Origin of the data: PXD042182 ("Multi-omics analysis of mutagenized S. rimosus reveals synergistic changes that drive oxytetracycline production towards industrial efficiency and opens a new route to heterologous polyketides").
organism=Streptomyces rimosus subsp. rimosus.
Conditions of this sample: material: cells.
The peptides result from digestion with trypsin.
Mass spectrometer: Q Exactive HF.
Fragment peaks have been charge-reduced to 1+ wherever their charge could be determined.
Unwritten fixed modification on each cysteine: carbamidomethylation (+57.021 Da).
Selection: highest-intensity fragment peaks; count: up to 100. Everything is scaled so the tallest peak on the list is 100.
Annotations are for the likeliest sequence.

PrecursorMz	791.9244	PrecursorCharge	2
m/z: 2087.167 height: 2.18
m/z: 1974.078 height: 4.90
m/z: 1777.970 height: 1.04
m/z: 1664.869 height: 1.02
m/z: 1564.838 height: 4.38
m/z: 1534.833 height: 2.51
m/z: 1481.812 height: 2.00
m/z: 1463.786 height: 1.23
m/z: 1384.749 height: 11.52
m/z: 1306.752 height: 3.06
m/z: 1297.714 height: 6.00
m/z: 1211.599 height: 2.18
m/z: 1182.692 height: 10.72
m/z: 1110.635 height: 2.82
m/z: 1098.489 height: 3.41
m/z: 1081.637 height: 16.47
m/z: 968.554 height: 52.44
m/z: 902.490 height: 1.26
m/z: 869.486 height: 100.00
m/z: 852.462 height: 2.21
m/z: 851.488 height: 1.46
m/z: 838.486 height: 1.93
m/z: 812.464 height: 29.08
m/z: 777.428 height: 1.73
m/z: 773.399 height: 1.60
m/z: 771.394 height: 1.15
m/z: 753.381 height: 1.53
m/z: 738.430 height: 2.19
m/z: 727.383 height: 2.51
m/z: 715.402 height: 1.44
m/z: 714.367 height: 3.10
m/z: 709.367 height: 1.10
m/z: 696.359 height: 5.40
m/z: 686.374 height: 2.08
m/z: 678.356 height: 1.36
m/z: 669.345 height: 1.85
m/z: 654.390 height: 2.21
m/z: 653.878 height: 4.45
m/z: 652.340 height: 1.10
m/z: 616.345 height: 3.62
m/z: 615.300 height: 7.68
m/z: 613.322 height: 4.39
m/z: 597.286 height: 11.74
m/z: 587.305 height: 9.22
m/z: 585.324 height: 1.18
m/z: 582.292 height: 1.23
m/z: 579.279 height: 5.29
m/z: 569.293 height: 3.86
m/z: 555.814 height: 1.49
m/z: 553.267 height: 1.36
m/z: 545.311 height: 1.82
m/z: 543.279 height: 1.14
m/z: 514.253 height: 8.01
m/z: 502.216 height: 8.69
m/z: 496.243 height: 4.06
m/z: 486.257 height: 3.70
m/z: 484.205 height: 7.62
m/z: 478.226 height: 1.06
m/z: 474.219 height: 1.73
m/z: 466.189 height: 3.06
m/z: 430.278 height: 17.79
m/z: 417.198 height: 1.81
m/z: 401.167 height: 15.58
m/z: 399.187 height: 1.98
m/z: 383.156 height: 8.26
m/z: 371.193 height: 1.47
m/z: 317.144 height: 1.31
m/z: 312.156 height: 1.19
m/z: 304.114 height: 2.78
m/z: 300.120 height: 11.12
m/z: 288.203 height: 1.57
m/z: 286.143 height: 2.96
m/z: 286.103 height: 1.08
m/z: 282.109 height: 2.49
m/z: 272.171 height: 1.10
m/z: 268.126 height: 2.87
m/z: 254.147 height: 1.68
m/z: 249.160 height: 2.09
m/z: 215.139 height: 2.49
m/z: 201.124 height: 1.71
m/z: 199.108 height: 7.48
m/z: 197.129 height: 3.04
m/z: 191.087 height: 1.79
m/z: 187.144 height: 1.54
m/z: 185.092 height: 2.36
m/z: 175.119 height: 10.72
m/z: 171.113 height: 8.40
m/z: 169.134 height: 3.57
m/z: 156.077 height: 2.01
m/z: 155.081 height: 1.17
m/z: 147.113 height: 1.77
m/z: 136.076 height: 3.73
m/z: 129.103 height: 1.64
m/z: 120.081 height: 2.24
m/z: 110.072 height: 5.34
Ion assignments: [(155.081, "GP internal"), (169.134, "PV-28 internal"), (171.113, "a2"), (175.119, "y1"), (185.092, "PS internal"), (187.144, "TL-28 internal"), (197.129, "PV internal"), (199.108, "b2"), (215.139, "TL internal"), (268.126, "b3-18"), (282.109, "PSD-18 internal"), (286.103, "SDT-18 internal"), (286.143, "b3"), (288.203, "y2"), (300.120, "PSD internal"), (304.114, "SDT internal"), (371.193, "DAAI internal"), (383.156, "b4-18"), (401.167, "b4"), (417.198, "SDTL internal"), (430.278, "y4"), (474.219, "a5"), (484.205, "b5-18"), (502.216, "b5"), (514.253, "PSDTL internal"), (545.311, "y5"), (587.305, "a6"), (597.286, "b6-18"), (613.322, "PSDTLV internal"), (615.300, "b6"), (616.345, "y6"), (686.374, "a7"), (696.359, "b7-18"), (714.367, "b7"), (753.381, "b8-18"), (771.394, "b8"), (812.464, "y8"), (852.462, "y9-17"), (869.486, "y9"), (968.554, "y10"), (1081.637, "y11"), (1182.692, "y12"), (1297.714, "y13"), (1384.749, "y14"), (1463.786, "y15-18"), (1481.812, "y15")]
Rank 1: TPSDTLVGPVADAAIR, 0.99
Bond coverage: 13 of 15
From protein: Glucitol operon repressor (srlR3, A0ABY3ZB19)
Position in protein: 165-180
Species: Streptomyces rimosus
Measured neutral mass: 1581.834 Da
Order taken from the database: P9-V10